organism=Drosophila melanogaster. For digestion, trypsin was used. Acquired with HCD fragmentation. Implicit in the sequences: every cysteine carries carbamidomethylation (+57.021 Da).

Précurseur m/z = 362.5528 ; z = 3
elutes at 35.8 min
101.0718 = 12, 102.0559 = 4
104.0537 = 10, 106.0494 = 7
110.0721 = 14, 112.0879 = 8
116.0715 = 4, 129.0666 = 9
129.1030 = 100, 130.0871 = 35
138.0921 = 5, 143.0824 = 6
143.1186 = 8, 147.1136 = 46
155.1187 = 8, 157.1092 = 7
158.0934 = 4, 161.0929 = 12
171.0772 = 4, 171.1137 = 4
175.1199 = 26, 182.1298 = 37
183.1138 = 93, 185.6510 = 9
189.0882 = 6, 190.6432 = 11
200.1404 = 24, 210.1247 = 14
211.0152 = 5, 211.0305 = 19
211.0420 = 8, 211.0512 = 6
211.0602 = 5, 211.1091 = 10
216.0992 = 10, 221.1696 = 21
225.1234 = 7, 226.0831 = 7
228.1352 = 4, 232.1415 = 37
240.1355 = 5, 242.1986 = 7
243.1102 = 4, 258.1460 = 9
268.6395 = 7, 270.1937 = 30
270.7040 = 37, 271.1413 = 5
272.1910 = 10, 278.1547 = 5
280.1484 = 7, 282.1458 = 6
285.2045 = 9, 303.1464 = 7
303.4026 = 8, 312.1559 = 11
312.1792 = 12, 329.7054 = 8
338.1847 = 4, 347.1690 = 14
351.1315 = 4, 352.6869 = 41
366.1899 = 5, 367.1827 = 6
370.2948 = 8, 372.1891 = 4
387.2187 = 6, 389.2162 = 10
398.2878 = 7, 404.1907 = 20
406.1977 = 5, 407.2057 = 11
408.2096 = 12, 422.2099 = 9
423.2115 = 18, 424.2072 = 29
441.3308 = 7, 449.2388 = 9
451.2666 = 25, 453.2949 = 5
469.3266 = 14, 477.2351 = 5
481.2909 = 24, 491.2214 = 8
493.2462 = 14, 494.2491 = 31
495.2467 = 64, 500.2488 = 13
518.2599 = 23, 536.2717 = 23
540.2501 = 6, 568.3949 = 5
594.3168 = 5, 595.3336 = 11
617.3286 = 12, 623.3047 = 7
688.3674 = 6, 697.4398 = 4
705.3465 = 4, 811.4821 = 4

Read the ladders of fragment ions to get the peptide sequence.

The precursor's neutral mass is 1084.637 Da, given m/z 362.5528 and charge 3+.

y ladder as read from the C-terminus, with water plus a proton (19.018) as the base:
y1 147.1136: +128.0958 = K
y3 389.2162: +242.1026 = a gap that could be N + Q
y4 518.2599: +129.0437 = E
y5 617.3286: +99.0687 = V
y6 688.3674: +71.0388 = A
From the last y ion up to MH+: 397.28 = a gap that this step does not resolve

Start at 1.007 (a proton) and follow the b series from the N-terminus:
b2 285.2045: +284.1972 = a gap that could be K + R
b3 398.2878: +113.0833 = L/I
b4 469.3266: +71.0388 = A
b5 568.3949: +99.0683 = V
b6 697.4398: +129.0449 = E
b7 811.4821: +114.0423 = N
From the last b ion to the whole peptide (MH+, less water): 256.15 = a gap that could be K + Q

The complement of y 147.1136 lies 128.06 from b 811.4821: Q

Combined: <gap 284.1972>LAVENQK. These steps give only the mass of each gap. Any L could be I.

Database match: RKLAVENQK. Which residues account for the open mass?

284.1972 Da is RK, whose residues add up to 284.196.
Its calculated mass is 1084.635 Da, and the precursor gives 1084.637.

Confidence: 99%
Assigned peaks: 101.0718 immonium Q; 102.0559 immonium E; 112.0879 immonium R-NH3; 129.1030 y1-H2O; 130.0871 y1-NH3; 138.0921 y2^2; 147.1136 y1; 190.6432 b3-H2O^2; 258.1460 y2-NH3; 285.2045 b2; 370.2948 a3; 372.1891 y3-NH3; 389.2162 y3; 398.2878 b3; 441.3308 a4; 469.3266 b4; 500.2488 y4-H2O; 518.2599 y4; 568.3949 b5; 617.3286 y5; 688.3674 y6; 697.4398 b6; 811.4821 b7